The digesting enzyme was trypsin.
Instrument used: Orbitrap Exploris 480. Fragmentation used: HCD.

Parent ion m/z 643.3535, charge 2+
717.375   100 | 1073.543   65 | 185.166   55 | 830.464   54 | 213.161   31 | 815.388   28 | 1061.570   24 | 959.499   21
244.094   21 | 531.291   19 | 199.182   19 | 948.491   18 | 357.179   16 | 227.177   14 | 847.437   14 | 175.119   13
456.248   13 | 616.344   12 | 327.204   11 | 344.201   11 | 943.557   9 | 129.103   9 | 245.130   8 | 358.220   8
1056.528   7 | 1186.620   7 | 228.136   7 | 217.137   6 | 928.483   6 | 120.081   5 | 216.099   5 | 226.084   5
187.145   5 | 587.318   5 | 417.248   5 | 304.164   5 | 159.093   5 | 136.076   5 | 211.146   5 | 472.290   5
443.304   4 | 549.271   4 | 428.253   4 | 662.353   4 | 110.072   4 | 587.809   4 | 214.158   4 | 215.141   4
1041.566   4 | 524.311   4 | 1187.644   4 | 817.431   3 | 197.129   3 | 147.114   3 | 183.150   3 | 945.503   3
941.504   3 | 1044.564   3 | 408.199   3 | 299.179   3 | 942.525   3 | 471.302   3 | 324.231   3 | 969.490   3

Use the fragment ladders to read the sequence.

Precursor (2+) at m/z 643.3535: neutral mass 1284.692 Da.

y ions, from the C-terminus, starting at water plus a proton (19.018):
y1 175.119: +156.101 = R
y2 304.164: +129.045 = E
y3 417.248: +113.084 = L/I
y4 531.291: +114.043 = N
y5 717.375: +186.084 = W
y7 959.499: +242.124 = possibly E + L/I, or K + N (order not shown)
y8 1073.543: +114.044 = N
y9 1186.620: +113.077 = L/I
From the end of the y ladder to the whole peptide (MH+): 99.08 = V

b series (read from the N-terminus; start 1.007, a proton):
b2 213.161: +212.154 = possibly L/I + V (order not shown)
b3 327.204: +114.043 = N
b4 456.248: +129.044 = E

Joining the ladders at b 456.248 and y 717.375: 113.08 = L/I

The match is the peptide VLNEIWNIER. Its calculated mass is 1284.683 Da. The masses do not tell L from I, so that choice is not read from the ladders.

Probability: 99%
Annotated peaks: W immonium (159.093); y1+ (175.119); a2+ (185.166); b2+ (213.161); internal-NE-CO (216.099); internal-NE-H2O (226.084); internal-LN (228.136); internal-NE (244.094); y2+ (304.164); b3+ (327.204); internal-LNE (357.179); y3+ (417.248); a4+ (428.253); b4+ (456.248); y4+ (531.291); y5+ (717.375); y7+ (959.499); y8+ (1073.543); y9+ (1186.620)
Probable second peptide in the scan: LVMLLTGSPSIR, charge 2, m/z 643.88; its peaks: b3+ (344.201); y4+ (472.290); y6+ (616.344); y9+ (943.557)